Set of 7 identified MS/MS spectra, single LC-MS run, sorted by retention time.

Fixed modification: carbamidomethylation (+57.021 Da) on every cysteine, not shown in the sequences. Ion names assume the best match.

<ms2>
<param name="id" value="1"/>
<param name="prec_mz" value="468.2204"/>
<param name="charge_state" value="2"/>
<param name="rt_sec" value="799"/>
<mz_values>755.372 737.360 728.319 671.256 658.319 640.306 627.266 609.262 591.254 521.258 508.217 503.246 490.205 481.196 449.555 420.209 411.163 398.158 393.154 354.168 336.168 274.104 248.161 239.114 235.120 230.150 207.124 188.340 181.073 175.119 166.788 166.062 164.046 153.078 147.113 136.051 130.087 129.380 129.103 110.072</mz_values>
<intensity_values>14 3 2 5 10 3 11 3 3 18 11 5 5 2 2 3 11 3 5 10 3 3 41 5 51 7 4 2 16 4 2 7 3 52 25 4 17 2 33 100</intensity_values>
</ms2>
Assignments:
147.113 y1 +K
248.161 y2 +T
420.209 y4 +GD
521.258 y5 +T
658.319 y6 +H
755.372 y7 +P
181.073 b1 +[Carbamyl]-H
129.103 y1-H2O
130.087 y1-NH3
230.150 y2-H2O
503.246 y5-H2O
640.306 y6-H2O
737.360 y7-H2O
153.078 a1
207.124 int. PH-CO
235.120 int. PH
239.114 int. HT
274.104 int. TGD
336.168 int. PHT
411.163 int. HTGD
508.217 int. PHTGD
609.262 int. PHTGDT
110.072 H immonium
Top hit: [Carbamyl]-HPHTGDTK
Estimated confidence: 99%
PTMs: carbamylation on the N-terminus | Share of listed intensity explained: 86% | Bond coverage: 6 of 7 | Protein match: Death-associated protein 1 (DAP, P51397) | Observed mass: 934.426 Da | Order not fixed by the main ion series: G5-D6

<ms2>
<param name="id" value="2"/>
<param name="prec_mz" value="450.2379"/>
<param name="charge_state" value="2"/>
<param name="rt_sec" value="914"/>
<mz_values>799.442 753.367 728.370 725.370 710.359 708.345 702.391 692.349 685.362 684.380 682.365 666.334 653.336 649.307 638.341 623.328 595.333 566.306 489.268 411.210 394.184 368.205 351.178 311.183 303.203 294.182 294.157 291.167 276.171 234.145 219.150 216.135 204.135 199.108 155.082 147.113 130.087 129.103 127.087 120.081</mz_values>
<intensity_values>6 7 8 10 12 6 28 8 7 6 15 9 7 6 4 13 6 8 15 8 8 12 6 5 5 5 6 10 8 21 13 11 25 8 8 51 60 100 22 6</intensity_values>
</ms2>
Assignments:
147.113 y1 +K
234.145 y2 +S
291.167 y3 +G
489.268 y5 +PT
702.391 y7 +GR
799.442 y8 +P
411.210 b4
666.334 b7 +PTG
753.367 b8 +S
129.103 y1-H2O
130.087 y1-NH3
216.135 y2-H2O
684.380 y7-H2O
685.362 y7-NH3
394.184 b4-NH3
649.307 b7-NH3
638.341 a7
725.370 a8
127.087 int. PG-CO
155.082 int. PG
199.108 int. PT
311.183 int. PGR
566.306 int. PGRPTG
Top hit: [Carbamyl]-GPGRPTGSK
Estimated confidence: 99%
PTMs: carbamylation on the N-terminus | Share of listed intensity explained: 72% | Bond coverage: 6 of 8 | Protein match: High mobility group protein B2 (HMGB2, P26583) | Observed mass: 898.461 Da | Order not fixed by the main ion series: G3-R4, P5-T6

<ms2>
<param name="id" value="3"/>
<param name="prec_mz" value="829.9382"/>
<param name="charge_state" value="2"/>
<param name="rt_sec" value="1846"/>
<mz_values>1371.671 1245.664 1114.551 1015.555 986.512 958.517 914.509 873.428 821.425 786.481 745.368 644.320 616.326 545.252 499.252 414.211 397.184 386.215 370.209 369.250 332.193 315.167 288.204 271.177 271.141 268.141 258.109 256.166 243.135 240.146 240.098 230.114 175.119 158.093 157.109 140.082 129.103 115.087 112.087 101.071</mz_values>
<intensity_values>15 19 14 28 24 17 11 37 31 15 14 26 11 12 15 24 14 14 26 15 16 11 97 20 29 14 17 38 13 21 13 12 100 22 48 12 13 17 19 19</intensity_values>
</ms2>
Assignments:
175.119 y1 +R
288.204 y2 +L
914.509 y7
1015.555 y8 +T
1245.664 y10 +MV
414.211 b3 +RQE
545.252 b4 +M
644.320 b5 +V
745.368 b6 +T
873.428 b7 +Q
986.512 b8 +L
1371.671 b11 +QQE
157.109 y1-H2O
158.093 y1-NH3
271.177 y2-NH3
268.141 b2-NH3
397.184 b3-NH3
386.215 a3
616.326 a5
958.517 a8
821.425 precursor-NH3 2+
230.114 int. TQ
240.098 int. QE-H2O
243.135 int. EL
258.109 int. QE
370.209 int. QLQ
499.252 int. LQQE
101.071 Q immonium
112.087 R-NH3 immonium
Top hit: RQEMVTQLQQELR
Estimated confidence: 99%
PTMs: none | Share of listed intensity explained: 79% | Bond coverage: 8 of 12 | Protein match: Tyrosine-protein kinase Fes/Fps (FES, P07332) | Observed mass: 1657.862 Da | Order not fixed by the main ion series: R1-E3, Q9-E11

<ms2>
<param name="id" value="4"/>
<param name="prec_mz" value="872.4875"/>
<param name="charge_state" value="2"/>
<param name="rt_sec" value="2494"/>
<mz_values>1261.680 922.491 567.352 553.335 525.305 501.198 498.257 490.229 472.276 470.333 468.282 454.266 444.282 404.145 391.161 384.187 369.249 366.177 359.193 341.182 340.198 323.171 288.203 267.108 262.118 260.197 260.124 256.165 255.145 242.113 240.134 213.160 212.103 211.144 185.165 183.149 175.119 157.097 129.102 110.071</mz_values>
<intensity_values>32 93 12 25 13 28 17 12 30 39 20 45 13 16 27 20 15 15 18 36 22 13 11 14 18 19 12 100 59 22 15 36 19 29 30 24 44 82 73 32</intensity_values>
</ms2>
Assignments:
175.119 y1 +R
498.257 y3 +WH
922.491 y7
1261.680 y10 +PNK
157.097 b1 +[Carbamyl]-I
256.165 b2 +V
369.249 b3 +L
129.102 a1
185.165 int. VL-CO
212.103 int. NP
213.160 int. VL
340.198 int. PNK
110.071 H immonium
Top hit: [Carbamyl]-IVLNPNKPVVEWHR
Estimated confidence: 99%
PTMs: carbamylation on the N-terminus | Share of listed intensity explained: 50% | Bond coverage: 7 of 13 | Protein match: ADP-dependent glucokinase (ADPGK, Q9BRR6) | Observed mass: 1742.960 Da | Order not fixed by the main ion series: P5-K7, P8-E11, W12-H13

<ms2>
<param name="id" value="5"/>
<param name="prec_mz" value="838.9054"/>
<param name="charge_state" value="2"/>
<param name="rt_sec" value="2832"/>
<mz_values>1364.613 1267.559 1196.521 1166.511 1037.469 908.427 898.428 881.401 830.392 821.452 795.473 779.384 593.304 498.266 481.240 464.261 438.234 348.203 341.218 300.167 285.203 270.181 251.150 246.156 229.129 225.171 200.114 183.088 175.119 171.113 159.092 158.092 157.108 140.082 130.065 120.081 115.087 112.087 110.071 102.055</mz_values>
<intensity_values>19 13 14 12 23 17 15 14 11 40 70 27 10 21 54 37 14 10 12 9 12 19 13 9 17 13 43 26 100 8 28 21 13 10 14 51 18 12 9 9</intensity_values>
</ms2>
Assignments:
175.119 y1 +R
246.156 y2 +A
464.261 y4 +FA
593.304 y5 +E
779.384 y6 +W
908.427 y7 +E
1037.469 y8 +E
1166.511 y9 +E
1267.559 y10 +T
1364.613 y11 +P
200.114 b1 +[Carbamyl]-R
898.428 b7
157.108 y1-H2O
158.092 y1-NH3
229.129 y2-NH3
300.167 y3-NH3
881.401 b7-NH3
1196.521 b9-NH3
285.203 a2
830.392 precursor-NH3 2+
102.055 E immonium
112.087 R-NH3 immonium
120.081 F immonium
159.092 W immonium
Top hit: [Carbamyl]-RLPTEEEWEFAAR
Estimated confidence: 99%
PTMs: carbamylation on the N-terminus | Share of listed intensity explained: 60% | Bond coverage: 11 of 12 | Protein match: Inactive C-alpha-formylglycine-generating enzyme 2 (SUMF2, Q8NBJ7) | Observed mass: 1675.796 Da | Order not fixed by the main ion series: F10-A11

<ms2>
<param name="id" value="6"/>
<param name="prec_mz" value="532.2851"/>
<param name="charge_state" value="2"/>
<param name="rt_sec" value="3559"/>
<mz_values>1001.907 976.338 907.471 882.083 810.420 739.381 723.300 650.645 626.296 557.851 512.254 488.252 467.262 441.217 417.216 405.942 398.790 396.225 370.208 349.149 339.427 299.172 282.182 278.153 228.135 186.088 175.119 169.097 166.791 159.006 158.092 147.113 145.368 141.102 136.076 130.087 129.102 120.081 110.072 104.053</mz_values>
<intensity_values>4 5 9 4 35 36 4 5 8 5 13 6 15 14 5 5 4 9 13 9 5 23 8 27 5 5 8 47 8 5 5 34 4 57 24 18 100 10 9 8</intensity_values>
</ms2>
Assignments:
147.113 y1 +K
278.153 y2 +M
441.217 y3 +Y
512.254 y4 +A
626.296 y5 +N
739.381 y6 +L
810.420 y7 +A
907.471 y8 +P
130.087 y1-NH3
129.102 a1
141.102 int. PA-CO
158.092 int. NA-CO
169.097 int. PA
186.088 int. NA
228.135 int. LN
282.182 int. PAL
299.172 int. ALN
349.149 int. NAY
370.208 int. ALNA
396.225 int. PALN
467.262 int. PALNA
104.053 M immonium
136.076 Y immonium
Top hit: [Carbamyl]-IPALNAYMK
Estimated confidence: 99%
PTMs: carbamylation on the N-terminus | Share of listed intensity explained: 84% | Bond coverage: 8 of 8 | Protein match: Neutrophil cytosol factor 4 (NCF4, Q15080) | Observed mass: 1062.556 Da | Order not fixed by the main ion series: none

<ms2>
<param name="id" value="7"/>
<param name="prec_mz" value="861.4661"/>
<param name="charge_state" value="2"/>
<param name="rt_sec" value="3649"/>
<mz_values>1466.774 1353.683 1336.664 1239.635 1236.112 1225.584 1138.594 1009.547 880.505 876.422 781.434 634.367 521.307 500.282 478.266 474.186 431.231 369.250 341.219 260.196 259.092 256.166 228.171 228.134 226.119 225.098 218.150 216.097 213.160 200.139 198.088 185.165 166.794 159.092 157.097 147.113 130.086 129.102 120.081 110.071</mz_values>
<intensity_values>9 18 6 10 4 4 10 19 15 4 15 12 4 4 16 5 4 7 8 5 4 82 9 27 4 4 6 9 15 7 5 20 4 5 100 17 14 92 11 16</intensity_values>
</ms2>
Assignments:
147.113 y1 +K
218.150 y2 +A
478.266 y4 +PY
634.367 y5 +R
781.434 y6 +F
880.505 y7 +V
1009.547 y8 +E
1138.594 y9 +E
1239.635 y10 +T
1353.683 y11 +N
1466.774 y12 +I
157.097 b1 +[Carbamyl]-L
256.166 b2 +V
369.250 b3 +I
130.086 y1-NH3
200.139 y2-H2O
1336.664 y11-NH3
129.102 a1
228.171 a2
185.165 int. VI-CO
198.088 int. NT-H2O
213.160 int. VI
216.097 int. NT
228.134 int. IN
259.092 int. EE
474.186 int. NTEE
120.081 F immonium
Top hit: [Carbamyl]-LVINTEEVFRPYAK
Estimated confidence: 99%
PTMs: carbamylation on the N-terminus | Share of listed intensity explained: 89% | Bond coverage: 12 of 13 | Protein match: DNA-dependent protein kinase catalytic subunit (PRKDC, P78527) | Observed mass: 1720.918 Da | Order not fixed by the main ion series: P11-Y12

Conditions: The sample material stems from Homo sapiens. Sample conditions: clinical group: histologically normal; time: adult; material: monocytes; extract: basic reversed-phase peptide fractionation; method: basic reversed-phase fractionation, LTQ Orbitrap Velos; fraction: 14. Proteins were digested with trypsin. Fragmentation method: HCD.